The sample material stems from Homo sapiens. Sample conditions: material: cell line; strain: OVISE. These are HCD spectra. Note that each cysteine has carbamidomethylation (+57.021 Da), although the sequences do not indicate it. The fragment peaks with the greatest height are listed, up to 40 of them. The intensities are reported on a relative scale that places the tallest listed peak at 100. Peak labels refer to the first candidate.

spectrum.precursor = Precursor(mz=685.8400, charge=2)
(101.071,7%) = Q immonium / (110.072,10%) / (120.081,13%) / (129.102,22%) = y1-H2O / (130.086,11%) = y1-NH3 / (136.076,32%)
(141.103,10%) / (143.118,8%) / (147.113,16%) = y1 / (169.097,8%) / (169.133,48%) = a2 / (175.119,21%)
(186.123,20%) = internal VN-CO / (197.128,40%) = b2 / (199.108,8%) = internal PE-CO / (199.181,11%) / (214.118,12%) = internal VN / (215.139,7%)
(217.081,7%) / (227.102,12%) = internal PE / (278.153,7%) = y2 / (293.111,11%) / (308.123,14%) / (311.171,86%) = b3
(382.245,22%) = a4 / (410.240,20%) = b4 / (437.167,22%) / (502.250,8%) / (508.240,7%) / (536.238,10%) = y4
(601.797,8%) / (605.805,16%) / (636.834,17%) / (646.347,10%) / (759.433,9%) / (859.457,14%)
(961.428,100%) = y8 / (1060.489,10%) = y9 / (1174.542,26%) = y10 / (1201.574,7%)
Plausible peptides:
  PVNVPEAQEEMK [90%]
Mods: none
Elemental formula: C58H95N15O21S
Cleavages seen: 6 of 11
Measured neutral mass: 1369.665 Da
Order taken from the database: P1-V2, P5-Q8